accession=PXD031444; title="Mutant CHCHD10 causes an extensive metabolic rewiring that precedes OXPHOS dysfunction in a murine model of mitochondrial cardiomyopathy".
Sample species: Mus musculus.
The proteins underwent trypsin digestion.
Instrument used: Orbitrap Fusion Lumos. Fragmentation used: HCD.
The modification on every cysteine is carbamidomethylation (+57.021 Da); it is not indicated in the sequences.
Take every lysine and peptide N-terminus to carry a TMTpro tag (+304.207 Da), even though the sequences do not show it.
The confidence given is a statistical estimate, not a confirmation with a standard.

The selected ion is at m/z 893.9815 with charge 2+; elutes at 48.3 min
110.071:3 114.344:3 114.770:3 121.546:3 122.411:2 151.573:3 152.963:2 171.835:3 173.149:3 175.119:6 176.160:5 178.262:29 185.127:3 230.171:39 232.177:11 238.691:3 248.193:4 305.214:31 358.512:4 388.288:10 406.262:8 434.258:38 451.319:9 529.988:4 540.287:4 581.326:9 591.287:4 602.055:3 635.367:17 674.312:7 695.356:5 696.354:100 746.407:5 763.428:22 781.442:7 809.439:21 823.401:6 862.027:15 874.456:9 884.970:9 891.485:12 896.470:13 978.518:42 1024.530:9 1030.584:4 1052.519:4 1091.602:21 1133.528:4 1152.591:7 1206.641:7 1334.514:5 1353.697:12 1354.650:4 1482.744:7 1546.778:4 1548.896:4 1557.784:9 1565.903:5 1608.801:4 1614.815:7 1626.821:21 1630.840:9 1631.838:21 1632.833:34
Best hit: YGGNLSLQSAMSVR (moderate, 80%)
Peak assignments:
696.354	b4
978.518	y9
305.214	intact tag
1091.602	y10
809.439	b5
896.470	b6
891.485	y8
874.456	y8-NH3
884.970	prec-H2O 2+
1206.641	b9-H2O
175.119	y1